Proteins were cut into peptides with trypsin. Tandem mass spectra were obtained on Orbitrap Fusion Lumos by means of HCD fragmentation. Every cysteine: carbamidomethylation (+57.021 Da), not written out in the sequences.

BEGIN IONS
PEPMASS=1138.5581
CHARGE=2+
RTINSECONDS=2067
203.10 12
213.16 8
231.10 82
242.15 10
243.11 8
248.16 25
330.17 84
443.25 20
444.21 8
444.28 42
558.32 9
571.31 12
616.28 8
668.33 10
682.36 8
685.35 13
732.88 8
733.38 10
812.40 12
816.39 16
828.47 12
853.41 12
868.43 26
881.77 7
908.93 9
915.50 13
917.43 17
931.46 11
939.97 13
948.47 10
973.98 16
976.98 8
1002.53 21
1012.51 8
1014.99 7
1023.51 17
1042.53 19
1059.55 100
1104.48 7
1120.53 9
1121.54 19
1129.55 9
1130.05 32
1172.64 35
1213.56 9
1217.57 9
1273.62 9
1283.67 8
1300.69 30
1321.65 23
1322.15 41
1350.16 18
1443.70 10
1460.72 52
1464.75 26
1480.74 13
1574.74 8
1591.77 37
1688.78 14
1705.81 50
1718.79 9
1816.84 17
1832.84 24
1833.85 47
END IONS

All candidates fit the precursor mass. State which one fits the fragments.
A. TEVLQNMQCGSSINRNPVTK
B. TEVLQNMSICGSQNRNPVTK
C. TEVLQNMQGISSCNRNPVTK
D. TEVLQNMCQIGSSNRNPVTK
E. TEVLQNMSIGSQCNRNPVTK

D, i.e. TEVLQNMCQIGSSNRNPVTK.

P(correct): 99%
Explained peaks:
248.16,y_2
444.28,y_4
558.32,y_5
828.47,y_7
915.50,y_8
1002.53,y_9
1059.55,y_10
1172.64,y_11
1300.69,y_12
1460.72,y_13
1591.77,y_14
1705.81,y_15
853.41,y_15^2
1833.85,y_16
917.43,y_16^2
973.98,y_17^2
1023.51,y_18^2
231.10,b_2
330.17,b_3
443.25,b_4
571.31,b_5
685.35,b_6
816.39,b_7
1104.48,b_9
1217.57,b_10
1718.79,b_15
1832.84,b_16
1042.53,y_10-NH3
1283.67,y_12-NH3
1443.70,y_13-NH3
1574.74,y_14-NH3
1688.78,y_15-NH3
1816.84,y_16-NH3
908.93,y_16-NH3^2
668.33,b_6-NH3
203.10,a_2
1129.55,precursor-H2O^2
1130.05,precursor-NH3^2
213.16,internal-VL
242.15,internal-LQ
243.11,internal-QN